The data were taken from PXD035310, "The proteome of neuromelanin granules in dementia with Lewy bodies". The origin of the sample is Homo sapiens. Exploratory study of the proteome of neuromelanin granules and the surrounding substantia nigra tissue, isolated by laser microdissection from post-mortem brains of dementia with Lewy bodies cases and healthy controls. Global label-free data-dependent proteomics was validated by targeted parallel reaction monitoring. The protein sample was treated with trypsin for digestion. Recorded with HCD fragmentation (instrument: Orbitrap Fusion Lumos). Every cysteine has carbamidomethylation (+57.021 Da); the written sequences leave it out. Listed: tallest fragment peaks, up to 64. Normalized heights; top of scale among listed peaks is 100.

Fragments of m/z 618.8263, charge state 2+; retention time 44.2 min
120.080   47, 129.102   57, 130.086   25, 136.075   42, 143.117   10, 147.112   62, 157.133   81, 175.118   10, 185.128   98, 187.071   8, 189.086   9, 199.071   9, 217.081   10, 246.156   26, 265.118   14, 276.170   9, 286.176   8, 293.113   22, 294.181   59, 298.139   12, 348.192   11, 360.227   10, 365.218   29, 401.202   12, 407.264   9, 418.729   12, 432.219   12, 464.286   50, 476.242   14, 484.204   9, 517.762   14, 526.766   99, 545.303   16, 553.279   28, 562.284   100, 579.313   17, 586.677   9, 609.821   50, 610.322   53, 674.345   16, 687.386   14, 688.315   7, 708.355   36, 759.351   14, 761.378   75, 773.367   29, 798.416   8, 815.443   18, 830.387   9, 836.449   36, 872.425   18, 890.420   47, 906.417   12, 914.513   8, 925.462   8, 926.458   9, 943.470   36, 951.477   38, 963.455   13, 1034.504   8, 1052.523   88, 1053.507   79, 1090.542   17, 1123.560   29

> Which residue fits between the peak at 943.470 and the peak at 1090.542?
A gap of 147.072 fits phenylalanine (F), residue mass 147.068.

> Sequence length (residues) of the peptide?
11 residues in total.

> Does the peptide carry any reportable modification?
None to report.

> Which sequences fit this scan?
IATDKEDVAFK (0.99)

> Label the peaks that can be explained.
120.080 is immonium F, 129.102 is y1-H2O, 130.086 is y1-NH3, 147.112 is y1, 157.133 is a2, 185.128 is b2, 189.086 is internal TD-CO, 199.071 is internal TD-H2O, 217.081 is internal TD, 276.170 is y2-H2O, 286.176 is b3, 294.181 is y2, 348.192 is y3-NH3, 365.218 is y3, 401.202 is b4, 418.729 is y7++, 464.286 is y4, 476.242 is y8++, 517.762 is y9-H2O++, 526.766 is y9++, 553.279 is y10-H2O++, 562.284 is y10++, 579.313 is y5, 609.821 is p-H2O++, 610.322 is p-H2O++ 13C, 708.355 is y6, 773.367 is b7, 836.449 is y7, 925.462 is b9-H2O, 943.470 is b9, 951.477 is y8, 1052.523 is y9, 1090.542 is b10, 1123.560 is y10

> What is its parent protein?
Malate dehydrogenase, cytoplasmic (MDH1, P40925), residues 69 to 79.

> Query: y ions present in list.
y1, y2, y3, y4, y5, y6, y7, y8, y9 and y10.

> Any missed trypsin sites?
Missed cleavage count: 1; located after K5.

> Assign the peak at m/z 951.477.
Peak at m/z 951.477, assigned y8: the last 8 residues (DKEDVAFK), charge 1+.